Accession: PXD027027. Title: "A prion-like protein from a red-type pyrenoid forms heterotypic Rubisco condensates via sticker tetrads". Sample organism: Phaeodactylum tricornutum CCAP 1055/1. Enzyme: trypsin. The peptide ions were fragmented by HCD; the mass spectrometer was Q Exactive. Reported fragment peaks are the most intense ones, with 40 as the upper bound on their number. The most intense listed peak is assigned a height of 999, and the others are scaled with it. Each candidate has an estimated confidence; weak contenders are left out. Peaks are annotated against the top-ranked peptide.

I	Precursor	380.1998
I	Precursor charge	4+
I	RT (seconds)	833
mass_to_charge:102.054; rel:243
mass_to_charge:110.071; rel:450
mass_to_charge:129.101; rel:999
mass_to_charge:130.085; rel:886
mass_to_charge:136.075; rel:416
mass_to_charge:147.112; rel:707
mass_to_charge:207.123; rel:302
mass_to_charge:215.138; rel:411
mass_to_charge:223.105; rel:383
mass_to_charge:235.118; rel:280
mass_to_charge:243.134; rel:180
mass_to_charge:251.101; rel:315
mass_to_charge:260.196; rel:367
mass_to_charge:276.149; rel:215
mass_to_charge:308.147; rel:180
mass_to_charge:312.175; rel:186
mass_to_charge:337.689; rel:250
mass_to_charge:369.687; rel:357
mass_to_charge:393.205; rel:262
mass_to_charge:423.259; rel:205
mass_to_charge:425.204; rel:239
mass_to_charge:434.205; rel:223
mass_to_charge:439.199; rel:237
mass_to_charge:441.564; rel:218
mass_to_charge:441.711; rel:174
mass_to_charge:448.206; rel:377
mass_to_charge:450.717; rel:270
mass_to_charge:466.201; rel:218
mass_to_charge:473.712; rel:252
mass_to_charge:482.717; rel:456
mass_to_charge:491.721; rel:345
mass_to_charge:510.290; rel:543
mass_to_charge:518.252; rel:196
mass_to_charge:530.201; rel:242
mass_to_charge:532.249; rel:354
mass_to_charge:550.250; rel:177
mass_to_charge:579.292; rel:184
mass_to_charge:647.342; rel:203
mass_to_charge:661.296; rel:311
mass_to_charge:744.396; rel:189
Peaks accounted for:
y1 +K 147.112
y2 +L 260.196
y3 +Y 423.259
y4 +S 510.290
y5 +H 647.342
y6 +P 744.396
b2 +LE 243.134
b5 +DM(ox)R 661.296
y1-H2O 129.101
y1-NH3 130.085
a2 215.138
DM(ox)RI internal 532.249
E immonium 102.054
H immonium 110.071
Y immonium 136.075
Suggested sequence: LEDM(ox)RIPHSYLK [firm, 99%]
Mods: oxidation on M4
Formula: C67H108N18O20S
Monoisotopic mass: 1516.7708 Da
Share of listed intensity explained: 50%
Bonds covered: 8 of 11
Organism: Phaeodactylum tricornutum